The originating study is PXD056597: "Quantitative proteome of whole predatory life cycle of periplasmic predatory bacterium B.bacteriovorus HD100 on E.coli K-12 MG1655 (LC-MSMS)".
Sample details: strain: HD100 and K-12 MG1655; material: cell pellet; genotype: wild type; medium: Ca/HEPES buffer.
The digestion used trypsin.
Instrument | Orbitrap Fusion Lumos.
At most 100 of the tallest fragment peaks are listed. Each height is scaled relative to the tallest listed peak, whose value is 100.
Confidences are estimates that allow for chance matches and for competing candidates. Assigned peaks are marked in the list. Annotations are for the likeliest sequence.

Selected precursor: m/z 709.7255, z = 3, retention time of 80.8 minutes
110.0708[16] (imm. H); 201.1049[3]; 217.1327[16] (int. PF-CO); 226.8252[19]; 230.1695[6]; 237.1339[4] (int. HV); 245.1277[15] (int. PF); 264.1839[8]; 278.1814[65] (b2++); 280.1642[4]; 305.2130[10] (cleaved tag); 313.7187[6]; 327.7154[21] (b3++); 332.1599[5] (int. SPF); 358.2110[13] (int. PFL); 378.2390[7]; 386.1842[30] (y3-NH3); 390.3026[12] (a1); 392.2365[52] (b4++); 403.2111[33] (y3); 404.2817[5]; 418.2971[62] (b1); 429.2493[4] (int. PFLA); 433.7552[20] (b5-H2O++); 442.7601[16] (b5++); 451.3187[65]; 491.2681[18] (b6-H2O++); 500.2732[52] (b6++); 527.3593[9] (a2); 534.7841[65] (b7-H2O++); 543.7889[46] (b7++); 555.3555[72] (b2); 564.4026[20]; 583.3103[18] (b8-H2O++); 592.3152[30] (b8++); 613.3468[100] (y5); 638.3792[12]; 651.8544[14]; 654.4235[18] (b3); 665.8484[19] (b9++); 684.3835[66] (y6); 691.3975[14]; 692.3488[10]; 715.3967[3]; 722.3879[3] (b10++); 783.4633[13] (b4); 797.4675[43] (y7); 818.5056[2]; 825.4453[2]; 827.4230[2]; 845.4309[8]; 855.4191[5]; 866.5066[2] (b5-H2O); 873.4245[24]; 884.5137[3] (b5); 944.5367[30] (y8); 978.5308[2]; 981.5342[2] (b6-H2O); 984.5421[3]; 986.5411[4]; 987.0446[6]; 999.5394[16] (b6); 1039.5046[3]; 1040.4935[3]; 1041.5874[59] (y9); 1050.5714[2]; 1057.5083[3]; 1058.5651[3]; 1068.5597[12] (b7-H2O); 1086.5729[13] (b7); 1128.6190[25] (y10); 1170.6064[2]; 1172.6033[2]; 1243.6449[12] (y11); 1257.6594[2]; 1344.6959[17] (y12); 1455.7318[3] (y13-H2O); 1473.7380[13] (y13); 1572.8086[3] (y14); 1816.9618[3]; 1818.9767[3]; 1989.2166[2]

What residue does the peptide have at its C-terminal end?
The residue is arginine (R).

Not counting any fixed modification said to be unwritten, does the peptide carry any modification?
The answer is yes: a TMTpro tag on the N-terminus.

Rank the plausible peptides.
{"[+304.2071]-IHVETDSPFLAPIPMR": "high, 99%"}

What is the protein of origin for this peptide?
TatD related DNase (tatD, Q6MP26), residues 197 to 212.

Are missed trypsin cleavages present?
Missed sites: 0.

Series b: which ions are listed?
b1, b2, b3, b4, b5, b6, b7, b8, b9 and b10.

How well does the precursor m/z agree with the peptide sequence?
m/z calculated: 709.7246. Resulting error: +1.3 ppm.